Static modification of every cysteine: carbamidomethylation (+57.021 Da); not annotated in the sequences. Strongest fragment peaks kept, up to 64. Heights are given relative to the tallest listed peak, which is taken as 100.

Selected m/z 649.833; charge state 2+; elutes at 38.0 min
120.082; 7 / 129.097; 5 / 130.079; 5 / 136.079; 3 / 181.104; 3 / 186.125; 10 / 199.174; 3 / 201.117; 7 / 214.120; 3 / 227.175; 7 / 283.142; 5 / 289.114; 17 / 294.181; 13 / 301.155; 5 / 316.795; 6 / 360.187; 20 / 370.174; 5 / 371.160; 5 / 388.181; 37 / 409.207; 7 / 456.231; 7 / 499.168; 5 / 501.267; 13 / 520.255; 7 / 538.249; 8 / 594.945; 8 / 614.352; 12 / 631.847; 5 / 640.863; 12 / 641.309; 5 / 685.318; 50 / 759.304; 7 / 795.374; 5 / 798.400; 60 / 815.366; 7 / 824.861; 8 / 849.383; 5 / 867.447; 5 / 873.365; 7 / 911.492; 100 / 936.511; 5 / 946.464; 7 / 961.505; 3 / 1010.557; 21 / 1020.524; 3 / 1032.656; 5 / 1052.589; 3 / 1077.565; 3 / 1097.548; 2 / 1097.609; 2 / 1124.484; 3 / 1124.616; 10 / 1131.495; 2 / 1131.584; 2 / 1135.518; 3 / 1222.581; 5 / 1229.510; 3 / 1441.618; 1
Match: SSNVLLFEDFK (0.99)
PTMs: none
Formula: C60H91N13O19
Intensity explained: 67%
Backbone bonds with an ion: 7 of 10
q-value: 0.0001
Stretches of unproven order: S1-N3, F10-K11
Peak assignments:
ion	m/z
immonium F	120.08
NV-CO internal	186.13
NV internal	214.12
LL internal	227.18
b3	289.11
y2	294.18
a4	360.19
b4-H2O	370.17
b4-NH3	371.16
b4	388.18
y3	409.21
b5	501.27
y4	538.25
b6	614.35
y5	685.32
y6	798.40
y7	911.49
y8	1010.56
b10-NH3	1135.52

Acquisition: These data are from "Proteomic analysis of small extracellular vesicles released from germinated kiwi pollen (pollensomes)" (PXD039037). The sample was taken from Actinidia chinensis. Proteins were proteolysed with trypsin. For these measurements the instrument was TripleTOF 6600.